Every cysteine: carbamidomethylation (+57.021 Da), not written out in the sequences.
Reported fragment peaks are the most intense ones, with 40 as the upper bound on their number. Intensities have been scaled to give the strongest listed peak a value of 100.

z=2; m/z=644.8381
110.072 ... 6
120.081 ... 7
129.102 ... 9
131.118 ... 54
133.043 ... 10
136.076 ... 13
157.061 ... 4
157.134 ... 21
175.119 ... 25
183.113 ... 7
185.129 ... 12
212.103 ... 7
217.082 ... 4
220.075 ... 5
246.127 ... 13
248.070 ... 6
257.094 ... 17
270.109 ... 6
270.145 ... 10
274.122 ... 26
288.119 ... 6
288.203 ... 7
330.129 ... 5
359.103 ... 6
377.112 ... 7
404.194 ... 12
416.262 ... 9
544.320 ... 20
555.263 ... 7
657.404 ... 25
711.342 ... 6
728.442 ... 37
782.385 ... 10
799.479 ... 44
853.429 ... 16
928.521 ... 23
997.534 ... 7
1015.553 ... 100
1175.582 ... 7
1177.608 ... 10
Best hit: LCSEAALQQIR
ID confidence: 99%
Mass error: +0.9 ppm
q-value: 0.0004
Termini: one end was not made by the enzyme
Residues whose order the peaks leave open: none
Fragment matches: 133.04 -> imm C(cam) | 157.13 -> internal-AL-CO | 175.12 -> y1 | 185.13 -> internal-AL | 217.08 -> internal-SE | 220.08 -> internal-CS-CO | 246.13 -> a2 | 248.07 -> internal-CS | 270.11 -> internal-SEA-H2O | 274.12 -> b2 | 288.12 -> internal-SEA | 288.20 -> y2 | 359.10 -> internal-CSE-H2O | 377.11 -> internal-CSE | 416.26 -> y3 | 544.32 -> y4 | 657.40 -> y5 | 728.44 -> y6 | 799.48 -> y7 | 928.52 -> y8 | 997.53 -> y9-H2O | 1015.55 -> y9 | 1175.58 -> y10

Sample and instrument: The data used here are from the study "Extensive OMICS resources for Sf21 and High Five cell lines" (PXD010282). The study's record names Spodoptera frugiperda and Trichoplusia ni. Recorded for this sample: strain: Sf21; material: cells; extract: tryptic peptides, high pH reversed-phase prefractionated; method: MaxQuant Andromeda peak list, HCD FTMS. Proteins were cut into peptides with trypsin. Fragment m/z values are singly charged equivalents where a charge could be assigned, and as recorded otherwise.